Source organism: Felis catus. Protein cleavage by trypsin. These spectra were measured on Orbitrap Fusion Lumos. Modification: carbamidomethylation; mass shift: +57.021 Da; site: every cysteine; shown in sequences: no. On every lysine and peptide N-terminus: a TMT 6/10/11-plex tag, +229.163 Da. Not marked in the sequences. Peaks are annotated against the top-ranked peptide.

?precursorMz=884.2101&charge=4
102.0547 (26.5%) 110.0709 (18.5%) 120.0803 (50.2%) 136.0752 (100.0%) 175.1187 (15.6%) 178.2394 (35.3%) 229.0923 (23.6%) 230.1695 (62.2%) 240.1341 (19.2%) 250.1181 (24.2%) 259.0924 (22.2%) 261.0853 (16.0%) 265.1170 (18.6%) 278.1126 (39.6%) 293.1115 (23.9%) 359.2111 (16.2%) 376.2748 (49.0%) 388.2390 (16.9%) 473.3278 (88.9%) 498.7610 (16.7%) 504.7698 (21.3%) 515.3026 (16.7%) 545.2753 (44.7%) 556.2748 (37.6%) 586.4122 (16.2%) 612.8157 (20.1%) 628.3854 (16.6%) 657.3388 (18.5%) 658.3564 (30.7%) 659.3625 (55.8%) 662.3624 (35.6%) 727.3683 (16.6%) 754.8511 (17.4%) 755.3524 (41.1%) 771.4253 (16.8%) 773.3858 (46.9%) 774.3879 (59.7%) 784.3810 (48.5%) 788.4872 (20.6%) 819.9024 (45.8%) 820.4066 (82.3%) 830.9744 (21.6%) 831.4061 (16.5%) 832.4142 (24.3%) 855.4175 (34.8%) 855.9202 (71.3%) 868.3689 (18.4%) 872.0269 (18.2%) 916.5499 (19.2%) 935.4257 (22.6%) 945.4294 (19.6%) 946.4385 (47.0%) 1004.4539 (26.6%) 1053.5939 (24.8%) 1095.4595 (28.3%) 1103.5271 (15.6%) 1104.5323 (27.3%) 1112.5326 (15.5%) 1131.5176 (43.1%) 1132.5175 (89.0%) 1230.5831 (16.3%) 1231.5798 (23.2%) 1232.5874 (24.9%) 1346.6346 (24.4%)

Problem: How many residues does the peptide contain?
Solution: It contains 28 residues.

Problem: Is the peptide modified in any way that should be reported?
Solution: No, none to report.

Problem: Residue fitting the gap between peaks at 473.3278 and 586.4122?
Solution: Peak-to-peak difference 113.0844; matches leucine or isoleucine (L/I), residue mass 113.0841.

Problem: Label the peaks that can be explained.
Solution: y1 at 376.27, y2 at 473.33, y3 at 586.41, y5 at 788.49, y6 at 916.55, b3 at 515.30, b4 at 628.39, b7(2+) at 498.76, b8(2+) at 556.27, b9(2+) at 612.82, b12(2+) at 784.38, b13(2+) at 819.90, b14(2+) at 855.42, a2 at 388.24, imm(E) at 102.05, imm(H) at 110.07, imm(Y) at 136.08, whole tag at 230.17, b13(2+) isotope at 820.41, b14(2+) isotope at 855.92

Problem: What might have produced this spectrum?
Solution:
1. ADVIHACDIVEDAAIAYGYNNIQMALPK - very high